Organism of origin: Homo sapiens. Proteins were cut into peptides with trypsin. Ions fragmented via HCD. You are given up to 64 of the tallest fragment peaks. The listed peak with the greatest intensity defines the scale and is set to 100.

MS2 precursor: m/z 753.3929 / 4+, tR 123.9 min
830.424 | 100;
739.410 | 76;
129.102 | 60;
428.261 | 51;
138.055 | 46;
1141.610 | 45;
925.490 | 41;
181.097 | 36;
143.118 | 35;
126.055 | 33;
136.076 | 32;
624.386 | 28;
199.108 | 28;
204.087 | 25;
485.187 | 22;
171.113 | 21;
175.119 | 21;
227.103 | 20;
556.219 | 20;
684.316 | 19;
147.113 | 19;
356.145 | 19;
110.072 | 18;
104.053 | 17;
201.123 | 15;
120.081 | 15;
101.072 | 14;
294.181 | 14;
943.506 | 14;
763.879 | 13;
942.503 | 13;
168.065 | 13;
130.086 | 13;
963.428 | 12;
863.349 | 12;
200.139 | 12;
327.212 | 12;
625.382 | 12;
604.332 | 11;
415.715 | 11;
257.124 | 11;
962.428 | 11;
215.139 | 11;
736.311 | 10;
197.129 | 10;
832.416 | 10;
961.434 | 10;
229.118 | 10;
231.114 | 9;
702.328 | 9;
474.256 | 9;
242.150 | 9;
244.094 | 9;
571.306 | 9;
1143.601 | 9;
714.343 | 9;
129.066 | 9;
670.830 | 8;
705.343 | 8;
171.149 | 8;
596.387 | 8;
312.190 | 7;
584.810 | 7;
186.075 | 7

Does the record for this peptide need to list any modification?
Nope.

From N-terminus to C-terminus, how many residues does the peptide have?
27 residues long.

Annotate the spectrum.
y1 +K 147.113, y5 604.332, y7 +PE 830.424, y7++ 415.715, y8 +I 943.506, y10 +PT 1141.610, y10++ 571.306, b3 +RVA 327.212, b4 +T 428.261, b6 +PV 624.386, b7 +D 739.410, b8 +W 925.490, b10++ +KD 584.810, b12++ +GD 670.830, b13++ +S 714.343, b14++ +V 763.879, y1-H2O 129.102, y1-NH3 130.086, b2-NH3++ 120.081, b13-H2O++ 705.343, a6 596.387, internal VA-CO 143.118, internal VA 171.113, internal TP-H2O 181.097, internal PV 197.129, internal TP 199.108, internal AK 200.139, internal TI 215.139, internal PE 227.103, internal VM 231.114, internal LPT-H2O 294.181, internal LPT 312.190, internal PEE 356.145, internal PEEE 485.187, internal PEEEAK 684.316, imm M 104.053

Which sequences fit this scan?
{"RVATPVDWKDGDSVMVLPTIPEEEAKK": "99%"}

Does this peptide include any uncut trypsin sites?
Yes; the enzyme missed 3, after R1, K9 and K26.